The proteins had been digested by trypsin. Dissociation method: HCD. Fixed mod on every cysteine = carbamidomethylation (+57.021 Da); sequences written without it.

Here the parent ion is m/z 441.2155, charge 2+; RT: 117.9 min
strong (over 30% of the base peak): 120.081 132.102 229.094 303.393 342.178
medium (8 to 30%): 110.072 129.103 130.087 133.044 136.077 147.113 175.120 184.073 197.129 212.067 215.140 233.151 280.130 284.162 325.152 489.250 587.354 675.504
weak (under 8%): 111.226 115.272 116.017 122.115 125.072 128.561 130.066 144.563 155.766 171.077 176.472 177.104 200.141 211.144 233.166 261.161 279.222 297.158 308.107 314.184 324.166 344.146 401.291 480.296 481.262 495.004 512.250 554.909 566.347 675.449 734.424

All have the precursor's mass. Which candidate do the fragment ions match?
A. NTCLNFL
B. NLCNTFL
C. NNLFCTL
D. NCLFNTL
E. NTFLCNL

Candidate C.

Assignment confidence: confident, 98%
Peaks accounted for: y1 at 132.102 | y2 at 233.151 | b2 at 229.094 | b3 at 342.178 | b4 at 489.250 | y2-H2O at 215.140 | b2-NH3 at 212.067 | b3-H2O at 324.166 | b3-NH3 at 325.152 | a3 at 314.184 | internal-LF-CO at 233.166 | internal-LF at 261.161 | internal-FC at 308.107 | Imm-F at 120.081 | Imm-C(cam) at 133.044